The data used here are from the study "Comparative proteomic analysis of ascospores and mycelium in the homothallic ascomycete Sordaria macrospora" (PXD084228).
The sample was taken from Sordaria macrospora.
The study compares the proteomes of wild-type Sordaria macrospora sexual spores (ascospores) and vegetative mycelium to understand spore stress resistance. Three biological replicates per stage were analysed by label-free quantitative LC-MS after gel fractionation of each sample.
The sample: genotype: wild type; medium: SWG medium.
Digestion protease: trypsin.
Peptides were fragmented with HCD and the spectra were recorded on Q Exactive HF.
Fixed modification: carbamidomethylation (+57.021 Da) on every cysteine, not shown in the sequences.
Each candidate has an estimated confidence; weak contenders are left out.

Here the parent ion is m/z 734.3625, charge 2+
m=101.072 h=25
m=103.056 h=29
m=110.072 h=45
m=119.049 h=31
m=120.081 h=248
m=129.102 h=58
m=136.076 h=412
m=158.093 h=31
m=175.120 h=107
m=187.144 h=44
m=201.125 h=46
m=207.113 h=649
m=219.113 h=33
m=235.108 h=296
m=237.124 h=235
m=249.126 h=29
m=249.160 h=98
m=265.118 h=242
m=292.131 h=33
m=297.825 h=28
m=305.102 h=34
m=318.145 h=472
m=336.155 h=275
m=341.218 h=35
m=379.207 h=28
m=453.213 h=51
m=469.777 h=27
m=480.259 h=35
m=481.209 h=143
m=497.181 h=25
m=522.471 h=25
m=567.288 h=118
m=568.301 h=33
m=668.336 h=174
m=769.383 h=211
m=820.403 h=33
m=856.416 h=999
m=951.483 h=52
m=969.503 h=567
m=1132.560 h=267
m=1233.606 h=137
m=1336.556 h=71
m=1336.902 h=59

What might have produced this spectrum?
  SFTYISTTSTFGR, 0.99

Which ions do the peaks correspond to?
856.42 (y8); 207.11 (a2); 969.50 (y9); 318.15 (b3-H2O); 136.08 (Imm-Y); 235.11 (b2); 336.16 (b3); 1132.56 (y10); 120.08 (Imm-F); 265.12 (TY internal); 237.12 (TY-CO internal); 769.38 (y7); 668.34 (y6); 481.21 (b4-H2O); 1233.61 (y11); 567.29 (y5); 175.12 (y1); 951.48 (y9-H2O); 201.13 (IS internal); 480.26 (y4); 158.09 (y1-NH3); 249.13 (FT internal); 379.21 (y3)

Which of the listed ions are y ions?
y1, y3, y4, y5, y6, y7, y8, y9, y10 and y11.

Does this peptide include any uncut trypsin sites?
None present.

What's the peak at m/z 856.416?
m/z 856.416 = y8; the last 8 residues (STTSTFGR), charge 1+.